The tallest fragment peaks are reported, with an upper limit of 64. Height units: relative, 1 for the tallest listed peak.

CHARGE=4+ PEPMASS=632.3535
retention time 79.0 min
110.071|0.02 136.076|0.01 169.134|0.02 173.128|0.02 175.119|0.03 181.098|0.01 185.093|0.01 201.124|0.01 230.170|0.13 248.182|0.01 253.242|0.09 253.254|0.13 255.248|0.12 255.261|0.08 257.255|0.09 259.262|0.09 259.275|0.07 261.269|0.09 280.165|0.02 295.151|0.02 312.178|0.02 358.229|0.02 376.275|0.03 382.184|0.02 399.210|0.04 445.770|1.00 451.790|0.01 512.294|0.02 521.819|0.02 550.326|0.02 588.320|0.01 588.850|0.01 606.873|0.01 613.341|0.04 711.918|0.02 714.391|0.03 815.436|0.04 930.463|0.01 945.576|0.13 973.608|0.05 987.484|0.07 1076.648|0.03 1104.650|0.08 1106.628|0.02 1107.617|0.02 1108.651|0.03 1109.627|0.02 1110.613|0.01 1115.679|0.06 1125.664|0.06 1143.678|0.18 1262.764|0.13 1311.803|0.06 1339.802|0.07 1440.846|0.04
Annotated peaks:
175.119: y1
312.178: y2
399.210: y3
512.294: y4
613.341: y5
714.391: y6
815.436: y7
930.463: y8
987.484: y9
358.229: b1
588.320: b3
945.576: b4
521.819: b5 2+
1143.678: b6
1339.802: b8
1440.846: b9
295.151: y2-NH3
382.184: y3-NH3
1125.664: b6-H2O
711.918: b9-H2O 2+
1115.679: a6
1311.803: a8
110.071: H immonium
230.170: whole tag
Suggested sequence: (+229.16)-QTEK(+229.16)PTPVTVGDTTTLSHR
Chance of being right: 0.99
Chemical formula: C103[13C]8H186N28[15N]2O36 | Mass error: -0.2 ppm | Matched intensity: 33% | Bonds covered: 16 of 18 | Source protein: Nucleoporin NDC1 (MGAL_10B067623, A0A8B6CP56) | Residues: 377-395 | Organism: Mytilus galloprovincialis | Neutral mass: 2525.385 Da | Residues whose order the peaks leave open: T2-E3, P7-V8

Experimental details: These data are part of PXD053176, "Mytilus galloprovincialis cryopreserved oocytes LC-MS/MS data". The biological source of the sample is Mytilus galloprovincialis. Conditions of this sample: material: oocytes; multiplexed conditions: seawater control, DMSO 1.5 M, ethylene glycol 1.5 M, each cryoprotectant with flash freezing or monitored slow freezing; fraction: 4. Proteins were cut into peptides with trypsin. Acquisition instrument: LTQ Orbitrap Elite.